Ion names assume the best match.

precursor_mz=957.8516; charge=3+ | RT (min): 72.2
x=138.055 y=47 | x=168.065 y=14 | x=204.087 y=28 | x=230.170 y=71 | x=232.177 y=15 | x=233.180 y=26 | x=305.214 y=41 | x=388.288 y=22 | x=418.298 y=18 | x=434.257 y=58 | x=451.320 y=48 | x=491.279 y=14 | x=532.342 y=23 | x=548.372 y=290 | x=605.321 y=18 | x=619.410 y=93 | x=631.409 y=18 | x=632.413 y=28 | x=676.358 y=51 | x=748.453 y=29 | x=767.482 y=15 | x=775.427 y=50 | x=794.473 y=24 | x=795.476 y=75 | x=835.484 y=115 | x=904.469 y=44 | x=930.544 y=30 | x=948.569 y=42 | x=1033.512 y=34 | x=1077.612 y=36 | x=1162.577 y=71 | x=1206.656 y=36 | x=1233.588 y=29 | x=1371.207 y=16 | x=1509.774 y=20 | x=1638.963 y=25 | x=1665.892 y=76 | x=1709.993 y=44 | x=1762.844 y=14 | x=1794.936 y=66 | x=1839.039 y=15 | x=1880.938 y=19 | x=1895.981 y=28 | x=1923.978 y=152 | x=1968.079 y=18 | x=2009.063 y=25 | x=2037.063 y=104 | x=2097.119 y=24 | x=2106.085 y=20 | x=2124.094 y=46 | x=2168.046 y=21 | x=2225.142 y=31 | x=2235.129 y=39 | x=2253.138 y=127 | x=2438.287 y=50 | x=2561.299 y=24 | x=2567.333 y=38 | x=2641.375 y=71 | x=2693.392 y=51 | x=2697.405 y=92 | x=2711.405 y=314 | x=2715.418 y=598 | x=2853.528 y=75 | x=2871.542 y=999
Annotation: 305.214 -> tag ion | 434.257 -> b1 | 451.320 -> y1 | 491.279 -> b2 | 548.372 -> y2 | 605.321 -> b4 | 619.410 -> y3 | 676.358 -> b5 | 748.453 -> y4 | 775.427 -> b6 | 835.484 -> y5 | 904.469 -> b7 | 948.569 -> y6 | 1033.512 -> b8 | 1077.612 -> y7 | 1206.656 -> y8 | 1233.588 -> b10 | 1638.963 -> y9 | 1665.892 -> b11 | 1709.993 -> y10 | 1794.936 -> b12 | 1839.039 -> y11 | 1895.981 -> a13 | 1923.978 -> b13 | 1968.079 -> y12 | 2009.063 -> a14 | 2037.063 -> b14 | 2097.119 -> y13 | 2106.085 -> b15-H2O | 2124.094 -> b15 | 2225.142 -> a16 | 2235.129 -> b16-H2O | 2253.138 -> b16 | 2438.287 -> y18 | 2871.542 -> prec
Sequence: [TMTpro]-EGGGAVEEEAK[TMTpro]EEISEAPK[TMTpro], probability 99%
Formula: C105[13C]21H206N24[15N]6O44 | Precursor error: -0.0 ppm | Cleavages seen: 17 of 18 | Taxon: Rattus norvegicus | Observed mass: 2870.533 Da

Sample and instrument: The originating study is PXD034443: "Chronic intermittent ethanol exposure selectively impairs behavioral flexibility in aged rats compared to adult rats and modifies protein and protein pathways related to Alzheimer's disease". Derived from Rattus norvegicus. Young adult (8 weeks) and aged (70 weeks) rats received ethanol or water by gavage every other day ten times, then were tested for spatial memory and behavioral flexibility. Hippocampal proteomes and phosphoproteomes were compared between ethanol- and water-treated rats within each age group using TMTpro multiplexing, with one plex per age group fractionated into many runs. Experimental condition: material: hippocampus; time: young adult (8 weeks old at start); tmt mix: ethanol gavage and water gavage rats; fraction: 8. Protease used: trypsin. Measured on Q Exactive HF.